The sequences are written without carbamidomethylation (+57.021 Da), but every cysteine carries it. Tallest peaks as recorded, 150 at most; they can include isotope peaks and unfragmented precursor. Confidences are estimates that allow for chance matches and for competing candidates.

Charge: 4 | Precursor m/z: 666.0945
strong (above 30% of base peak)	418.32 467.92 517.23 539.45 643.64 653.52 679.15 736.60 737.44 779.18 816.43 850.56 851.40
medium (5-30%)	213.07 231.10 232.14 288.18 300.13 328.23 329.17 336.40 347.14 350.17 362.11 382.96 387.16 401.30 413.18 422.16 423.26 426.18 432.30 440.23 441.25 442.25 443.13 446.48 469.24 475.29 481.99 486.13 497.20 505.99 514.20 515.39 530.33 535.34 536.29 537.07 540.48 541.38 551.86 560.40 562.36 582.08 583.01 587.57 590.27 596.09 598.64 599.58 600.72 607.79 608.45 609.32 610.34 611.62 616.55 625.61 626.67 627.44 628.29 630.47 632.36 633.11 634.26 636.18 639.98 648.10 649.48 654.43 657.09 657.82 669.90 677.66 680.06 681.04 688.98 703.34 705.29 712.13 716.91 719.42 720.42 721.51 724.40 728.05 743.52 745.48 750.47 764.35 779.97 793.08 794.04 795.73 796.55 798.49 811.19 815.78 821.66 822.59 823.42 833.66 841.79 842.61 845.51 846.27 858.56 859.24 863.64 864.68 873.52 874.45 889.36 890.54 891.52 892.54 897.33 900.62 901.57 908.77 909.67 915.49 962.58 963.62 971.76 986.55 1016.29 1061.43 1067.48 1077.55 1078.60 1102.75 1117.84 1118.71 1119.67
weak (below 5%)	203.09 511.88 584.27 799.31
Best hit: AGAQWLHVVDLDAAFGHGANTEIIR
How sure: almost certain, 99%
Close rivals: nothing close
Monoisotopic mass: 2660.3459 Da
Explained intensity: 32%
Bond coverage: 17 of 24
Interpreted peaks: 736.60: y14 2+, 679.15: y13 2+ or y19 3+, 850.56: y16 2+, 643.64: y12 2+, 779.18: y21 3+, 539.45: b10 2+, 653.52: b12 2+, 816.43: y7, 481.99: b9 2+, 793.08: y15 2+, 401.30: y3, 1077.55: b10, 514.20: b5, 328.23: b4, 962.58: b9, 432.30: b8 2+, 724.40: b14 2+, 764.35: b7, 873.52: y8, 1078.60: b10 13C, 530.33: y4, 688.98: b13 2+, 745.48: y6, 288.18: y2, 1067.48: y10

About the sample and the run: Organism(s): Cutibacterium granulosum DSM 20700. Proteolysis: trypsin. The instrument in this experiment was Orbitrap Fusion Lumos; ions were fragmented by CID. MS2 resolution: low (0.5 m/z tolerance).